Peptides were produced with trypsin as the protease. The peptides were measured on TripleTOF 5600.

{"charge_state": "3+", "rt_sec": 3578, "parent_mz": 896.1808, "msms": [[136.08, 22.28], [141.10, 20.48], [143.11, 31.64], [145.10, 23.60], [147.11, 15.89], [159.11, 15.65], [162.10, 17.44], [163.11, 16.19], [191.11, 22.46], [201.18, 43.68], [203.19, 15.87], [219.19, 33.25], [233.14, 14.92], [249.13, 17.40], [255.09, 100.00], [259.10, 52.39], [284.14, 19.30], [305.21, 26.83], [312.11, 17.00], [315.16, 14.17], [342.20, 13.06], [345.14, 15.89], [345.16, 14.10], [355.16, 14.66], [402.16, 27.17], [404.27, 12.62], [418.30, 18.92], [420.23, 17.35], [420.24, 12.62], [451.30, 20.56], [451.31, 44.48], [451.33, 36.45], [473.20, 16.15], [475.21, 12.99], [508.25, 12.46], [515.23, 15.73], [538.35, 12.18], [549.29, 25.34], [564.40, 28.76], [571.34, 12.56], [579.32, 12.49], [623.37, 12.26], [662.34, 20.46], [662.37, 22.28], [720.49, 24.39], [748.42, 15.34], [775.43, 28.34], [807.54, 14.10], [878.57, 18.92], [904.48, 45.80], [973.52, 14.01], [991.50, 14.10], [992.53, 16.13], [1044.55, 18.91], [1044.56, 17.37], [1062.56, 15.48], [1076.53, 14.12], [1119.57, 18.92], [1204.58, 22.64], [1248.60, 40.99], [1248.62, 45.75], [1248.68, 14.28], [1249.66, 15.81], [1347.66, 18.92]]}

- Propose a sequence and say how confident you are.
  [+304.2054]-DELLESAGEVFTNVASGVLK[+304.2054]
Match probability: 99%

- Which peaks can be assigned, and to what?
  {"whole tag": 305.21, "y5²⁺": 404.27, "b1": 420.24, "y1": 451.31, "b2": 549.29, "y2": 564.40, "b3": 662.37, "y4": 720.49, "y6": 878.57, "b5": 904.48, "b6-H2O": 973.52, "b7-H2O": 1044.55, "b7": 1062.56, "b8": 1119.57, "b9": 1248.62}

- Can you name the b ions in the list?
  b1, b2, b3, b5, b7, b8 and b9.

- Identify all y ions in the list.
  y1, y2, y4, y5 and y6.

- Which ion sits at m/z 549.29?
  m/z 549.29, ion b2, the first 2 residues (DE), charge 1+.